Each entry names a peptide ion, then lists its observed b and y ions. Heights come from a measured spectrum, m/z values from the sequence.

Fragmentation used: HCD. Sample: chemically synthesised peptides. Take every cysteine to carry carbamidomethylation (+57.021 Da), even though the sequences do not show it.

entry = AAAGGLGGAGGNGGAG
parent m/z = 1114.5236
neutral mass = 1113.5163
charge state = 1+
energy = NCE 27
ProductMz | relative abundance | annotation
328.162 | 9 | b5
441.246 | 12 | b6
489.205 | 18 | y7
498.267 | 9 | b7
555.289 | 23 | b8
560.242 | 26 | y8
617.264 | 54 | y9
626.326 | 56 | b9
674.285 | 100 | y10
683.347 | 29 | b10
740.369 | 21 | b11
787.369 | 19 | y11
844.391 | 24 | y12
854.411 | 29 | b12
901.412 | 37 | y13
911.433 | 18 | b13
968.454 | 23 | b14
972.449 | 42 | y14
1039.492 | 36 | b15

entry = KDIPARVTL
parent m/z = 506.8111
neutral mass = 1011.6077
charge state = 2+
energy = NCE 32
ProductMz | relative abundance | annotation
132.102 | 2 | y1
233.150 | 1 | y2
244.129 | 13 | b2
328.708 | 4 | y6^2+
357.213 | 16 | b3
441.264 | 1 | b8^2+
488.319 | 1 | y4
559.356 | 5 | y5
656.409 | 100 | y6
769.493 | 31 | y7
884.520 | 38 | y8

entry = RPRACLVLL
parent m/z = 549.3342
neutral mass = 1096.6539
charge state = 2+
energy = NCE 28
ProductMz | relative abundance | annotation
132.102 | 23 | y1
245.186 | 33 | y2
254.161 | 6 | b2
321.169 | 2 | b5^2+
377.711 | 12 | b6^2+
410.262 | 4 | b3
427.245 | 48 | b7^2+
483.787 | 100 | b8^2+
617.369 | 5 | y5
844.507 | 5 | y7
853.482 | 11 | b7
941.560 | 17 | y8

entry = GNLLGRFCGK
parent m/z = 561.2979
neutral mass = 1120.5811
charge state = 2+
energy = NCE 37
ProductMz | relative abundance | annotation
147.113 | 10 | y1
172.072 | 97 | b2
204.134 | 15 | y2
285.156 | 35 | b3
362.682 | 2 | y6^2+
364.165 | 11 | y3
398.240 | 1 | b4
419.224 | 15 | y7^2+
475.766 | 15 | y8^2+
511.233 | 7 | y4
532.787 | 3 | y9^2+
611.362 | 6 | b6
667.334 | 5 | y5
724.356 | 100 | y6
758.431 | 2 | b7
837.440 | 80 | y7
918.461 | 3 | b8
950.524 | 23 | y8
975.483 | 4 | b9

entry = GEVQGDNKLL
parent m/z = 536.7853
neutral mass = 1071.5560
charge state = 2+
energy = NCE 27
ProductMz | relative abundance | annotation
132.102 | 41 | y1
187.071 | 86 | b2
245.186 | 17 | y2
286.140 | 43 | b3
373.281 | 7 | y3
394.219 | 23 | y7^2+
414.198 | 12 | b4
414.696 | 7 | b8^2+
443.753 | 35 | y8^2+
471.238 | 7 | b9^2+
487.324 | 12 | y4
586.247 | 5 | b6
602.351 | 8 | y5
659.372 | 100 | y6
700.290 | 6 | b7
787.431 | 40 | y7
828.385 | 27 | b8
886.499 | 21 | y8
941.469 | 34 | b9

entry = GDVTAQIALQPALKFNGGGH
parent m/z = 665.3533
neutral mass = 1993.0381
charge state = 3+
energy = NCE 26
ProductMz | relative abundance | annotation
156.077 | 19 | y1
173.056 | 4 | b2
213.098 | 3 | y2
270.120 | 1 | y3
272.124 | 22 | b3
358.677 | 3 | y7^2+
373.172 | 30 | b4
415.219 | 2 | y8^2+
441.184 | 4 | y5
444.209 | 17 | b5
499.264 | 51 | y10^2+
563.294 | 12 | y11^2+
572.267 | 11 | b6
588.253 | 9 | y6
619.836 | 27 | y12^2+
655.354 | 100 | y13^2+
685.352 | 12 | b7
711.896 | 79 | y14^2+
716.347 | 7 | y7
756.389 | 6 | b8
775.926 | 61 | y15^2+
777.438 | 1 | b15^2+
811.444 | 57 | y16^2+
829.432 | 8 | y8
861.968 | 46 | y17^2+
862.970 | 9 | b17^2+
869.473 | 4 | b9
900.469 | 3 | y9
911.502 | 2 | y18^2+
997.521 | 82 | y10
997.531 | 82 | b10
1125.580 | 6 | y11
1238.664 | 6 | y12
1309.701 | 6 | y13

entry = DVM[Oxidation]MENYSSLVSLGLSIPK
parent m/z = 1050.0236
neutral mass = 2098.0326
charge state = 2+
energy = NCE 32
ProductMz | relative abundance | annotation
147.113 | 12 | y1
215.103 | 25 | b2
244.166 | 100 | y2
362.138 | 7 | b3
444.282 | 10 | y4
493.179 | 8 | b4
614.387 | 33 | y6
622.221 | 9 | b5
727.471 | 10 | y7
814.503 | 46 | y8
899.327 | 12 | b7
913.572 | 24 | y9
1026.656 | 8 | y10
1113.688 | 25 | y11
1200.720 | 62 | y12
1363.783 | 12 | y13
1477.826 | 13 | y14
1606.869 | 10 | y15

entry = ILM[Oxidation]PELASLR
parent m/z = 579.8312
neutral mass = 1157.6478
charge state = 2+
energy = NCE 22
ProductMz | relative abundance | annotation
175.119 | 1 | y1
227.175 | 20 | b2
288.203 | 1 | y2
374.211 | 47 | b3
393.229 | 2 | y7^2+
446.272 | 4 | y4
466.747 | 95 | y8^2+
471.264 | 1 | b4
523.289 | 15 | y9^2+
559.356 | 3 | y5
600.306 | 1 | b5
688.399 | 1 | y6
713.390 | 1 | b6
784.427 | 1 | b7
785.452 | 100 | y7
871.459 | 1 | b8
932.487 | 17 | y8
984.543 | 1 | b9
1045.571 | 1 | y9

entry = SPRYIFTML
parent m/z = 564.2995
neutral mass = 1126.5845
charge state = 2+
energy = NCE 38
ProductMz | relative abundance | annotation
132.102 | 100 | y1
185.092 | 8 | b2
263.142 | 43 | y2
341.193 | 32 | b3
504.257 | 34 | b4
617.341 | 84 | b5
764.409 | 78 | b6
865.457 | 85 | b7
996.497 | 20 | b8

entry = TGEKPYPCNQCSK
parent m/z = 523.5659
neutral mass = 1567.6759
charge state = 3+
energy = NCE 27
ProductMz | relative abundance | annotation
147.113 | 3 | y1
159.076 | 9 | b2
234.145 | 2 | y2
288.119 | 3 | b3
318.642 | 2 | y5^2+
338.669 | 5 | b6^2+
387.195 | 6 | b7^2+
394.175 | 6 | y3
416.214 | 2 | b4
447.184 | 41 | y7^2+
467.210 | 5 | b8^2+
513.267 | 2 | b5
522.234 | 5 | y4
524.232 | 100 | b9^2+
588.261 | 3 | b10^2+
636.277 | 20 | y5
641.289 | 10 | y10^2+
676.330 | 33 | b6
705.811 | 12 | y11^2+
734.321 | 30 | y12^2+
796.308 | 10 | y6
893.360 | 11 | y7
1153.476 | 2 | y9